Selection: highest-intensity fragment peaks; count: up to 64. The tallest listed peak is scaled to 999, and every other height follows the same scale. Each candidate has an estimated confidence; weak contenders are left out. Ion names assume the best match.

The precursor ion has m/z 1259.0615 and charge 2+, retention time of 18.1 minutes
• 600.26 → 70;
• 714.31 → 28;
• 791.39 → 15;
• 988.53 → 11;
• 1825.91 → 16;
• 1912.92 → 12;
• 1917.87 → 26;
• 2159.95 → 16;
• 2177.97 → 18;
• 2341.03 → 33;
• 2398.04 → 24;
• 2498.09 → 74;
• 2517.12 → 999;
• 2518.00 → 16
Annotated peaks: [(600.26, "y5"), (714.31, "y6"), (791.39, "b8"), (1917.87, "b17"), (2177.97, "b19"), (2341.03, "b20"), (2398.04, "b21"), (2159.95, "b19-H2O"), (2517.12, "precursor")]
Suggested sequence: LSYGGVDVSDKFDYAWNPYYGT
How sure: 0.90
Modified residues: none
Formula: C118H157N25O37
Precursor error: -3.5 ppm
Cleavages seen: 6 of 21
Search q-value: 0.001
Precursor neutral mass: 2516.108 Da
Order taken from the database: L1-V8, S9-W16, P18-Y19

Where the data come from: Peptides were generated by digestion with trypsin. Note that the data were acquired on timsTOF Pro with CID fragmentation.